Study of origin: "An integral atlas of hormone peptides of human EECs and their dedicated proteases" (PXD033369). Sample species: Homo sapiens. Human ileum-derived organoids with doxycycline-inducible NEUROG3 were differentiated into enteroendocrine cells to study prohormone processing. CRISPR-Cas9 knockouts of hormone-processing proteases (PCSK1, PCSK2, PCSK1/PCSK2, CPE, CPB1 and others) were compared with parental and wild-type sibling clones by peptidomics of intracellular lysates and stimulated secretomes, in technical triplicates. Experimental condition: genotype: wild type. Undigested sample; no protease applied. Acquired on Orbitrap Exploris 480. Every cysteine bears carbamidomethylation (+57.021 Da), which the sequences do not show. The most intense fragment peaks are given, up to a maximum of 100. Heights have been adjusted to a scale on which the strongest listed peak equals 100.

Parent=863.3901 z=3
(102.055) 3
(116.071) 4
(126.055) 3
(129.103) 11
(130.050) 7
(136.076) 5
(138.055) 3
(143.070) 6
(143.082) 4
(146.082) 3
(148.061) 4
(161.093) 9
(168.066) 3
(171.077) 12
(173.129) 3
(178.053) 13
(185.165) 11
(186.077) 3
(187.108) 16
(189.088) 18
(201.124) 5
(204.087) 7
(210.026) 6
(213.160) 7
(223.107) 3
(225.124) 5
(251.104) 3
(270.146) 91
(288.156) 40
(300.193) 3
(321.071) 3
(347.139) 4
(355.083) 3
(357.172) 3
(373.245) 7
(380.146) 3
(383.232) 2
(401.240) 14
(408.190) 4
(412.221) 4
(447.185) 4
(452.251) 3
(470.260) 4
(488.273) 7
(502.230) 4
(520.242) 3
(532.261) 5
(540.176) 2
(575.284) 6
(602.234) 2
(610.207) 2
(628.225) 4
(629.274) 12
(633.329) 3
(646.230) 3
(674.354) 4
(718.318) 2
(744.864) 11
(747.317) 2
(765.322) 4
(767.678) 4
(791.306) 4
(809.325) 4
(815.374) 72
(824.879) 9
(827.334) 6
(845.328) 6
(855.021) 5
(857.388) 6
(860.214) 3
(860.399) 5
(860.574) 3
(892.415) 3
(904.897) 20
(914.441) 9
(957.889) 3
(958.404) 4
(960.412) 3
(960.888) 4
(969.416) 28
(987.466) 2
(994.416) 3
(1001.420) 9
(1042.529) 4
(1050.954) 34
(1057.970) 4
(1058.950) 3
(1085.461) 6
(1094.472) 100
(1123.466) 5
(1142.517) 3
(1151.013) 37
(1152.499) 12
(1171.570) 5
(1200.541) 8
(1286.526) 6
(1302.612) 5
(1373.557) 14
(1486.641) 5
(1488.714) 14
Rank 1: STVISYECCPGYEKVPGEKGCPA (99%)
Modifications: only the fixed ones
Theoretical neutral mass: 2587.1393 Da
Backbone bonds with an ion: 16 of 22
Source protein: Transforming growth factor-beta-induced protein ig-h3 (TGFBI, Q15582)
Location: 77-99
Taxon: Homo sapiens
Order not fixed by the main ion series: S1-T2, P10-Y12, G17-E18, K19-G20, P22-A23
Peak annotations: 187.11 is y2+; 347.14 is y3+; 532.26 is y5+; 718.32 is y7+; 815.37 is y8+; 408.19 is y8++; 914.44 is y9+; 1042.53 is y10+; 1171.57 is y11+; 1488.71 is y14+; 744.86 is y14++; 824.88 is y15++; 904.90 is y16++; 969.42 is y17++; 1050.95 is y18++; 1094.47 is y19++; 1151.01 is y20++; 767.68 is y20+++; 1200.54 is y21++; 189.09 is b2+; 288.16 is b3+; 401.24 is b4+; 488.27 is b5+; 960.41 is y17-H2O++; 1085.46 is y19-H2O++; 171.08 is b2-H2O+; 270.15 is b3-H2O+; 383.23 is b4-H2O+; 470.26 is b5-H2O+; 633.33 is b6-H2O+; 161.09 is a2+; 373.25 is a4+; 857.39 is precursor-H2O+++; 173.13 is internal TV-CO; 185.17 is internal VI-CO; 201.12 is internal TV; 213.16 is internal VI; 223.11 is internal SY-CO; 251.10 is internal SY; 300.19 is internal VIS; 321.07 is internal CC; 380.15 is internal SYE; 412.22 is internal PGEK; 540.18 is internal SYEC; 575.28 is internal PGYEK; 629.27 is internal PGEKGC; 674.35 is internal PGYEKV; 102.06 is E immonium; 136.08 is Y immonium